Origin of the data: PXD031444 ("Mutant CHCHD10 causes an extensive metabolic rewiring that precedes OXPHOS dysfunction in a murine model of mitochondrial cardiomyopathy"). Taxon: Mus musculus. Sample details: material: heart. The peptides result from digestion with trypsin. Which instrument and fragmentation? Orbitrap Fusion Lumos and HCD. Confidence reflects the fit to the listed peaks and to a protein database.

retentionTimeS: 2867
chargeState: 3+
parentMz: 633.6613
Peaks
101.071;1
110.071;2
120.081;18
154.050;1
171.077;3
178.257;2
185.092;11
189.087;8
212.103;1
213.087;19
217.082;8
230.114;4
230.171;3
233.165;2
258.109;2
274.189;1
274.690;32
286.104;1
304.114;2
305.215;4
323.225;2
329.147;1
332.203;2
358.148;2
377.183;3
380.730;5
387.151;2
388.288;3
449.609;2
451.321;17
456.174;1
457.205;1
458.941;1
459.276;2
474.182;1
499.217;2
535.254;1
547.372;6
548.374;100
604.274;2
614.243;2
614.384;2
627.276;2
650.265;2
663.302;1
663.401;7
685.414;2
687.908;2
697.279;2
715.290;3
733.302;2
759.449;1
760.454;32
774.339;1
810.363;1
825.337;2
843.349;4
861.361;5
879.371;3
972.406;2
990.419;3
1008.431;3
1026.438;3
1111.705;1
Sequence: SESTSGTTQFIPDPK[TMTpro] 99%
Theoretical neutral mass: 1897.9594 Da | Mass error: +1.4 ppm | Intensity explained: 80% | Backbone bonds with an ion: 9 of 14 | Organism: Mus musculus | Measured neutral mass: 1897.962 Da | Stretches of unproven order: S1-E2, T4-T7, T8-Q9
Peak labels:
451.32 → y1
548.37 → y2
274.69 → y2^2+
663.40 → y3
332.20 → y3^2+
760.45 → y4
380.73 → y4^2+
217.08 → b2
304.11 → b3
650.27 → b7
879.37 → b9
1026.44 → b10
286.10 → b3-H2O
387.15 → b4-H2O
474.18 → b5-H2O
733.30 → b8-H2O
861.36 → b9-H2O
1008.43 → b10-H2O
189.09 → a2
185.09 → internal-PD-CO
212.10 → internal-TQ-H2O
213.09 → internal-PD
230.11 → internal-TQ
377.18 → internal-TQF
101.07 → immonium Q
120.08 → immonium F
305.22 → intact tag